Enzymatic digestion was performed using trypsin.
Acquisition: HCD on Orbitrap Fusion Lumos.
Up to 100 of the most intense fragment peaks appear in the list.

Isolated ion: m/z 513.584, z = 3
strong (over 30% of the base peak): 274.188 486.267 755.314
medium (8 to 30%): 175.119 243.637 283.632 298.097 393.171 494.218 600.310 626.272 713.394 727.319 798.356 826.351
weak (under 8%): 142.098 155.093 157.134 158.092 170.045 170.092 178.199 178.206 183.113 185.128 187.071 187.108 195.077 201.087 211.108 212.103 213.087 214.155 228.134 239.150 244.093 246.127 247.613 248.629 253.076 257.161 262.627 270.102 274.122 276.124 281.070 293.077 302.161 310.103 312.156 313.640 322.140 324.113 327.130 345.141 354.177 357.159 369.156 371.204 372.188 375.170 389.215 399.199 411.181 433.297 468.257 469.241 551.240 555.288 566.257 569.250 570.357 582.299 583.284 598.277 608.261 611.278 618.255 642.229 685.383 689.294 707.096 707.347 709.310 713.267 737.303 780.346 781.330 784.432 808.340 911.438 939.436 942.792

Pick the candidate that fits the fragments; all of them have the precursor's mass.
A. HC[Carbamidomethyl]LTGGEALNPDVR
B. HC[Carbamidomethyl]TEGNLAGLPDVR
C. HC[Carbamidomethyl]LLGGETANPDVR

HC[Carbamidomethyl]LTGGEALNPDVR, listed as A. Matches (b and y ions) = 16 for A, 6 for B and 9 for C.

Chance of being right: 99%
Peak identities:
internal-AL-CO: 157.134
y1-NH3: 158.092
y1: 175.119
internal-AL: 185.128
internal-GE: 187.071
internal-EA: 201.087
internal-NP: 212.103
internal-PD: 213.087
internal-LN: 228.134
y4^2: 243.637
internal-GGE: 244.093
internal-C[Carbamidomethyl]L-CO: 246.127
b4-H2O^2: 247.613
y2-NH3: 257.161
a2: 270.102
internal-C[Carbamidomethyl]L: 274.122
y2: 274.188
b5-H2O^2: 276.124
b2: 298.097
internal-PDV: 312.156
b6^2: 313.640
internal-NPD: 327.130
internal-TGGE: 345.141
internal-C[Carbamidomethyl]LT-H2O: 357.159
b7-H2O^2: 369.156
y3-H2O: 371.204
y3-NH3: 372.188
internal-C[Carbamidomethyl]LT: 375.170
y3: 389.215
b3-H2O: 393.171
b3: 411.181
y4-H2O: 468.257
y4-NH3: 469.241
y4: 486.267
b4-H2O: 494.218
b5-H2O: 551.240
b5: 569.250
y5-H2O: 582.299
y5-NH3: 583.284
a6: 598.277
y5: 600.310
b6-H2O: 608.261
b6: 626.272
y6: 713.394
a7: 727.319
b7-H2O: 737.303
b7: 755.314
y7: 784.432
a8: 798.356
b8-H2O: 808.340
b8: 826.351
a9: 911.438
b9: 939.436